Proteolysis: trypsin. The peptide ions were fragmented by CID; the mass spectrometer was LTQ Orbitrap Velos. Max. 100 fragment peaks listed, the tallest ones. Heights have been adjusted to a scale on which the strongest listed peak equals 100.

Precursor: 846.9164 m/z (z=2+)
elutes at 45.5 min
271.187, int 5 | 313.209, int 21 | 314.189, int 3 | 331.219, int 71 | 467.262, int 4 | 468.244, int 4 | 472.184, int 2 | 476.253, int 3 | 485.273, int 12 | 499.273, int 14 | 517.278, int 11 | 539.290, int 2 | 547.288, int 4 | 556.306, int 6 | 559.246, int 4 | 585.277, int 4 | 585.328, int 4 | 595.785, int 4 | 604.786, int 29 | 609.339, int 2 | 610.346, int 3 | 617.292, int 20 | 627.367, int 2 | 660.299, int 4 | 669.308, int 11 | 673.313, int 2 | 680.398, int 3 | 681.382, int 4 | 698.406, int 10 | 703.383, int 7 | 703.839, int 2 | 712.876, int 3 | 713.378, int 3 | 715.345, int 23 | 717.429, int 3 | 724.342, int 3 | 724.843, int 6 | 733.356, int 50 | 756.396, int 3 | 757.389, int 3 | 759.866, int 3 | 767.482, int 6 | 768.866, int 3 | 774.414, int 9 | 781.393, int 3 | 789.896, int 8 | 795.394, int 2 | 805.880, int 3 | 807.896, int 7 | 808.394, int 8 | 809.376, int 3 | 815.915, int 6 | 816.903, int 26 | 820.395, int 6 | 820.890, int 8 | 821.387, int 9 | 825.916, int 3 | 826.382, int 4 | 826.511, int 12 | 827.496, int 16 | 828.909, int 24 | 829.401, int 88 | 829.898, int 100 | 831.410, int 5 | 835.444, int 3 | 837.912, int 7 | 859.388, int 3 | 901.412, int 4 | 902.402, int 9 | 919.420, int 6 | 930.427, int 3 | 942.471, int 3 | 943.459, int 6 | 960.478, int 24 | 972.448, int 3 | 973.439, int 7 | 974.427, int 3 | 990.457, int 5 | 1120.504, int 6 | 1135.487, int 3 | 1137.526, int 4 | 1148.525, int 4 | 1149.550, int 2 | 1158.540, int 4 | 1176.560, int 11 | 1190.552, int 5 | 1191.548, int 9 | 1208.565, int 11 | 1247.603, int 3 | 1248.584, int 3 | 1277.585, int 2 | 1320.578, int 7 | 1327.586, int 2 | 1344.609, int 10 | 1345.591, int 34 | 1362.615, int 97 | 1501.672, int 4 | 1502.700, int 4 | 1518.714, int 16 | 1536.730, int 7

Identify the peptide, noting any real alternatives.
1) NLKEAFAGESQ[Deamidated]AN[Deamidated]RR	98%

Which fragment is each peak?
{"y2": 331.219, "y4": 517.278, "y6": 733.356, "y8": 919.420, "y9": 990.457, "y10": 1137.526, "y11": 1208.565, "y11 2+": 604.786, "y12 2+": 669.308, "y14 2+": 789.896, "b4": 485.273, "b5": 556.306, "b6": 703.383, "b7": 774.414, "b9": 960.478, "b11": 1176.560, "b13": 1362.615, "b14": 1518.714, "b14 2+": 759.866, "y2-H2O": 313.209, "y2-NH3": 314.189, "y4-H2O": 499.273, "y6-H2O": 715.345, "y8-H2O": 901.412, "y8-NH3": 902.402, "y9-H2O": 972.448, "y9-NH3": 973.439, "y10-NH3": 1120.504, "y11-H2O": 1190.552, "y11-NH3": 1191.548, "y11-H2O 2+": 595.785, "y12-NH3": 1320.578, "y12-H2O 2+": 660.299, "y13-H2O 2+": 724.342, "y13-NH3 2+": 724.843, "b4-H2O": 467.262, "b4-NH3": 468.244, "b7-H2O": 756.396, "b7-NH3": 757.389, "b9-H2O": 942.471, "b9-NH3": 943.459, "b11-H2O": 1158.540, "b13-H2O": 1344.609, "b13-NH3": 1345.591, "p-H2O 2+": 837.912, "int. KEAF": 476.253}

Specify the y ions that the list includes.
y2, y4, y6, y8, y9, y10, y11, y12 and y14.

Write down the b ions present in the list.
b4, b5, b6, b7, b9, b11, b13 and b14.

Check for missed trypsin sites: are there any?
Yes, 2: after K3 and R14.

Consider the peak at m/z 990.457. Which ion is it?
Identity of m/z 990.457: y9 - the last 9 residues (AGESQANRR), charge 1+.